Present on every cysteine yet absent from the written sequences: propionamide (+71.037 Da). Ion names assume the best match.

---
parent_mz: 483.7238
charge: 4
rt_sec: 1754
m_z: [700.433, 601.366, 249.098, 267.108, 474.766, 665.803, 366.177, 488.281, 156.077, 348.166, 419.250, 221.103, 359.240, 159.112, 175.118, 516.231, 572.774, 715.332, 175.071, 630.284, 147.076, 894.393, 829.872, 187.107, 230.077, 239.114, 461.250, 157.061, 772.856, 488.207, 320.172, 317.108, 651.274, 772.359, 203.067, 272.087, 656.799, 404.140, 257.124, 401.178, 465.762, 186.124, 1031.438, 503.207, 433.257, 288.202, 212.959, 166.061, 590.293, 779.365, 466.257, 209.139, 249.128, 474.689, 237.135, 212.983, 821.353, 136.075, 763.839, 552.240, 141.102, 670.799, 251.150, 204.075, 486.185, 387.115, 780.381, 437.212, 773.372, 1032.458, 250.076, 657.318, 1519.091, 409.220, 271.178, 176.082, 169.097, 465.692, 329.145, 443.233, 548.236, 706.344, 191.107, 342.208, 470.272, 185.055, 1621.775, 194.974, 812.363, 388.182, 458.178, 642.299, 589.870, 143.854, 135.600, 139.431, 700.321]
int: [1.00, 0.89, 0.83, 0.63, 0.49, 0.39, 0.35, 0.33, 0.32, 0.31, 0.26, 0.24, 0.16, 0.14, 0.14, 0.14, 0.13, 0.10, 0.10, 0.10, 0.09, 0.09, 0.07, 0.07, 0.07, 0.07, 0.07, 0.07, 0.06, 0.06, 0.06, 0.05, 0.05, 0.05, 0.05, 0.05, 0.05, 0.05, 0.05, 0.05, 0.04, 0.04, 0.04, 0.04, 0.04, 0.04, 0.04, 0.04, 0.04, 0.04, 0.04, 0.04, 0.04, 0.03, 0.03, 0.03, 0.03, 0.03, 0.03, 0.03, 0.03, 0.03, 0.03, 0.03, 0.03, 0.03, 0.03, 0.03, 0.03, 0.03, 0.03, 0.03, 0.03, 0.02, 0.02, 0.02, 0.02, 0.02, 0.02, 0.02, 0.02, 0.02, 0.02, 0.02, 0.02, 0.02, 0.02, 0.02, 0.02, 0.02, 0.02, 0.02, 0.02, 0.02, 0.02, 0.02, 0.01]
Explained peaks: [(156.077, "y1 +H"), (257.124, "y2 +T"), (401.178, "y4 +GS"), (488.207, "y5 +S"), (651.274, "y6 +Y"), (779.365, "y7 +K"), (894.393, "y8 +D"), (516.231, "y9 2+ +H"), (572.774, "y10 2+ +L"), (630.284, "y11 2+ +D"), (665.803, "y12 2+ +A"), (715.332, "y13 2+ +V"), (772.359, "y14 2+ +N"), (829.872, "y15 2+ +D"), (187.107, "b2 +VS"), (503.207, "b5 +SDN"), (239.114, "y2-H2O"), (656.799, "y12-H2O 2+"), (763.839, "y14-NH3 2+"), (821.353, "y15-NH3 2+"), (169.097, "b2-H2O"), (486.185, "b5-NH3"), (159.112, "a2"), (317.108, "int SDN"), (329.145, "int DNV"), (404.140, "int SSDN"), (437.212, "int ADLH"), (136.075, "immonium Y"), (772.856, "y14 2+ 13C")]
ID: VSSDNVADLHDKYSGSTH
Probability: 0.99
Chemical formula: C80H122N24O32
Precursor mass error: +0.2 ppm
Matched intensity: 24%
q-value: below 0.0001
Neutral mass: 1930.866 Da
Residues the ladder does not order: V1-S2, G15-S16
Apparently also in the isolation window: EHVIEALR (2+, m/z 483.77): y1 175.118, b2 267.108, y2 288.202, y3 359.240, b3 366.177, y4 488.281, y5 601.366, y6 700.433

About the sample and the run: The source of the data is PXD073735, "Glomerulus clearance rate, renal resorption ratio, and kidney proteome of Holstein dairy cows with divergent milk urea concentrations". The sample was sourced from Bos taurus. Experimental condition: strain: German Holstein; material: kidney cortex and medulla; medium: total mixed ration, 15% crude protein. Enzyme: trypsin. Mass spectrometer: Q Exactive HF.